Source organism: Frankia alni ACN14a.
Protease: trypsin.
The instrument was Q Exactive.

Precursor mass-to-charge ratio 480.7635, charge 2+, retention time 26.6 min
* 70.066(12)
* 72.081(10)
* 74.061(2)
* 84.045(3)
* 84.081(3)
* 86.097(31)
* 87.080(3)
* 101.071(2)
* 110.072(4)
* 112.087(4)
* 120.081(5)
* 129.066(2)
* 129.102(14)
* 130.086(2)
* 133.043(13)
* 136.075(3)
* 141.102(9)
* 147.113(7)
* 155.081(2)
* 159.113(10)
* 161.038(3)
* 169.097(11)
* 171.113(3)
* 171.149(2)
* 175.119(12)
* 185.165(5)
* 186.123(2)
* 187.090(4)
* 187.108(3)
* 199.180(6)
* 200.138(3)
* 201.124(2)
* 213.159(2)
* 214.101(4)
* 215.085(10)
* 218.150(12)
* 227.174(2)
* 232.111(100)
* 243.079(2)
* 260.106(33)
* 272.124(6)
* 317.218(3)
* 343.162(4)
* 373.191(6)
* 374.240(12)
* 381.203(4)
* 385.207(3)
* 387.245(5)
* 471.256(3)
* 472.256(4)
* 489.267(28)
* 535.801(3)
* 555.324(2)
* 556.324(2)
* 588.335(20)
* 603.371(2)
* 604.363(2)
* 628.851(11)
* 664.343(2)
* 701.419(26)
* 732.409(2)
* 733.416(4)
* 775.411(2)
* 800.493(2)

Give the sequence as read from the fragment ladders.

The precursor, m/z 480.7635 with charge state 2+, has neutral mass 959.512 Da.

Reading from the C-terminal end, the y series starts at water plus a proton (19.018):
y1 147.113: +128.095 = K
y2 218.150: +71.037 = A
y3 317.218: +99.068 = V
y4 374.240: +57.022 = G
y5 489.267: +115.027 = perhaps D
y6 588.335: +99.068 = V
y7 701.419: +113.084 = L/I
y8 800.493: +99.074 = V
Intact peptide (MH+) less the final y ion: 160.03 = C(+57.02)

b fragments, read from the N-terminus, starting with one proton (1.007):
b2 260.106: +259.099 = possibly C(+57.02) + V, or M + Q (order not shown)
b3 373.191: +113.085 = L/I
b4 472.256: +99.065 = V

Combined: C(+57.02)VLV(115.027 Da)GVAK. These steps give only the mass of each gap. I and L are not distinguished.

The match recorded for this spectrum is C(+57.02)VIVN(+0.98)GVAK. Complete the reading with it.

115.027 = N(+0.98) (calculated 115.027)
Total: 959.511 Da calculated, 959.512 Da from the precursor.

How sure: 99%
Fragment ions: V immonium at 72.081; K-NH3 immonium at 84.081; L/I immonium at 86.097; y1-H2O at 129.102; y1-NH3 at 130.086; a1 at 133.043; y1 at 147.113; int(VA) at 171.113; int(VI-CO) at 185.165; y2-H2O at 200.138; y2-NH3 at 201.124; int(VI) at 213.159; y2 at 218.150; a2 at 232.111; b2 at 260.106; int(VN(+0.98)G) at 272.124; y3 at 317.218; int(N(+0.98)GVA) at 343.162; b3 at 373.191; y4 at 374.240; int(IVN(+0.98)G) at 385.207; b4 at 472.256; y5 at 489.267; y6 at 588.335; y7 at 701.419; y8 at 800.493